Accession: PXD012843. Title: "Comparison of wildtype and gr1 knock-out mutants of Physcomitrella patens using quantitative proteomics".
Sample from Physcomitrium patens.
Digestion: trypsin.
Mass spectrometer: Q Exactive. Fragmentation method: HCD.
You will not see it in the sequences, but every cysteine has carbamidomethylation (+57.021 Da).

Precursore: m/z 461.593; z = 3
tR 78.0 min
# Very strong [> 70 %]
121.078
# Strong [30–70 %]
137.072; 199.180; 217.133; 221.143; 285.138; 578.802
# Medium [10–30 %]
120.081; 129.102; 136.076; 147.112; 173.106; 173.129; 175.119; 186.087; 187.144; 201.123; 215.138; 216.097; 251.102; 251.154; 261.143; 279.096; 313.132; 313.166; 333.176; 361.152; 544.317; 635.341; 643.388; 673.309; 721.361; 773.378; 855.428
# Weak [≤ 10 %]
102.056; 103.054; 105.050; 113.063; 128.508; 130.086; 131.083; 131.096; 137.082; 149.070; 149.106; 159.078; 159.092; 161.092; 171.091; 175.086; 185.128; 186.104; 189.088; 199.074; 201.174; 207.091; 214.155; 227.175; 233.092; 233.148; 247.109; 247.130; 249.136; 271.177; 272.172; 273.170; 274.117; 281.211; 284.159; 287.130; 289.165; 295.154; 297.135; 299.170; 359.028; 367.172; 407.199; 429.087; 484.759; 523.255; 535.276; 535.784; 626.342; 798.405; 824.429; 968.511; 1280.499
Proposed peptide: LLSTLGPRPDGEK (99%)
PTMs: none
Elemental formula: C60H103N17O20
Calculated mass: 1381.7565 Da
Bond coverage: 7 of 12
Neutral mass: 1381.757 Da
Order not shown by the fragments: S3-T4, P7-D10, G11-E12
Ion assignments:
y11++: 578.802
a2+: 199.180
y1+: 147.112
y1-H2O+: 129.102
y12++: 635.341
y3+: 333.176
y8+: 855.428
y1-NH3+: 130.086
b2+: 227.175
y7+: 798.405
imm. E: 102.056
y9++: 484.759
y9+: 968.511
y12-H2O++: 626.342